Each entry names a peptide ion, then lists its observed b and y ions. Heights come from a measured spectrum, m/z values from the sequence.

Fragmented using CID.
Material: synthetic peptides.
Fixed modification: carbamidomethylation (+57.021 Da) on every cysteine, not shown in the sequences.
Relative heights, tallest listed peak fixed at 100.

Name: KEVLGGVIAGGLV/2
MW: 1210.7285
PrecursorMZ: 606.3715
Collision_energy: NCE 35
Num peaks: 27
231.170 7 y2
258.145 5 b2
288.192 2 y3
342.208 2 b7++
345.213 12 y4
357.213 10 b3
398.750 2 b8++
416.250 24 y5
434.269 2 b9++
462.779 4 b10++
470.297 25 b4
491.290 63 b11++
527.319 10 b5
529.334 37 y6
547.832 100 b12++
584.340 19 b6
628.403 4 y7
683.409 51 b7
685.424 6 y8
742.446 23 y9
796.493 66 b8
855.530 19 y10
867.530 43 b9
924.551 12 b10
954.598 9 y11
981.573 85 b11
1094.657 26 b12

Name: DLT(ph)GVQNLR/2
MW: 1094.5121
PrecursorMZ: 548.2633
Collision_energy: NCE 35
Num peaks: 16
175.119 5 y1
229.118 12 b2
288.203 11 y2
402.246 27 y3
410.132 19 b3
434.208 6 y7++
467.154 5 b4
490.750 36 y8++
530.305 100 y4
566.222 20 b5
629.373 8 y5
686.394 33 y6
694.281 8 b6
808.324 5 b7
867.408 24 y7
921.408 4 b8

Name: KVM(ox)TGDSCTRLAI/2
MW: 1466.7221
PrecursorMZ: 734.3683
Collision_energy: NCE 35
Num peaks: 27
228.171 3 b2
316.223 4 y3
375.206 6 b3
410.721 4 y7++
448.186 3 b8++
468.234 3 y8++
472.324 13 y4
476.254 8 b4
498.710 3 b9++
533.275 4 b5
547.269 4 y10++
573.372 10 y5
576.760 17 b10++
620.787 14 y11++
633.302 26 b11++
648.302 56 b6
668.821 81 b12++
670.321 58 y12++
820.435 100 y7
895.365 8 b8
935.461 16 y8
992.483 32 y9
996.412 5 b9
1093.531 42 y10
1152.514 1 b10
1240.566 22 y11
1339.634 18 y12